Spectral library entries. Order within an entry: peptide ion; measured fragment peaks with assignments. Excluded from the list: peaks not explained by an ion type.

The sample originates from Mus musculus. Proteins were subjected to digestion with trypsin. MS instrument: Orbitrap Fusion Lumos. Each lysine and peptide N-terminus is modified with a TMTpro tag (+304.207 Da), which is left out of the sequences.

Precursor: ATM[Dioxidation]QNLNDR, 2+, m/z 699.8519
175.118 <999> y1
882.429 <329> b5
376.250 <312> b1
1023.449 <253> y8
1224.574 <212> b8
305.213 <203> tag ion
640.327 <183> b3
768.386 <182> b4
112.087 <154> imm(R-17)
348.255 <128> a1
477.299 <113> b2
273.118 <101> y2-17
387.161 <83> y3-17
158.092 <72> y1-17
How sure: strong

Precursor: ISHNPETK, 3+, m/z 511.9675
505.330 <999> b2
778.461 <876> y4
552.367 <810> y2
642.388 <740> b3
110.071 <704> imm(H)
756.431 <626> b4
614.394 <579> a3
418.298 <519> b1
451.319 <386> y1
681.409 <273> y3
624.378 <225> b3-18
305.214 <222> tag ion
487.320 <217> b2-18
728.435 <173> a4
199.107 <170> int(PE-28)
390.303 <151> a1
227.102 <134> int(PE)
663.398 <122> y3-18
760.453 <80> y4-18
339.141 <67> int(SHN)
252.109 <63> int(HN)
477.334 <60> a2
How sure: very strong

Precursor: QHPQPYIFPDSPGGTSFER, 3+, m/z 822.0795
795.443 <999> b4
937.437 <700> y9
1149.516 <675> y11
433.273 <583> b1
226.118 <336> y3^2
1296.582 <331> y12
261.123 <325> y4-17^2
767.447 <313> a4
542.337 <281> a2
850.406 <242> y8
1055.560 <217> b6
570.331 <178> b2
175.119 <162> y1
1027.563 <155> a6
374.207 <142> int(PYI)
305.214 <135> tag ion
110.071 <125> imm(H)
1168.645 <108> b7
1052.464 <97> y10
213.086 <95> int(PD)
1669.784 <88> y15
405.279 <82> a1
334.194 <82> b3^2
1409.672 <78> y13
300.118 <70> int(PDS)
753.355 <57> y7
120.081 <56> imm(F)
648.797 <48> y12^2
155.081 <38> int(PG)
How sure: very strong

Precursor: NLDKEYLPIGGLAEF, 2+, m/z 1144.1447
1484.857 <999> b7
1371.773 <743> b6
1208.710 <389> b5
647.367 <311> b3
1343.779 <213> a6
1456.863 <187> a7
803.427 <155> y8
325.187 <150> int(PIGG)
419.257 <132> b1
1581.910 <124> b8
905.021 <116> b11^2
438.271 <114> int(PIGGL)
183.149 <105> int(LP-28)
848.001 <96> b9^2
509.307 <95> int(PIGGLA)
277.118 <94> y2-18
1079.668 <92> b4
305.213 <90> tag ion
299.171 <79> int(GGLA)
201.086 <76> int(AE)
532.341 <65> b2
228.134 <65> int(IGG)
961.563 <56> b12^2
1180.717 <54> a5
838.501 <52> int(KEYL)
876.511 <50> b10^2
211.143 <48> int(LP)
725.412 <34> int(KEY)
504.346 <32> a2
How sure: very strong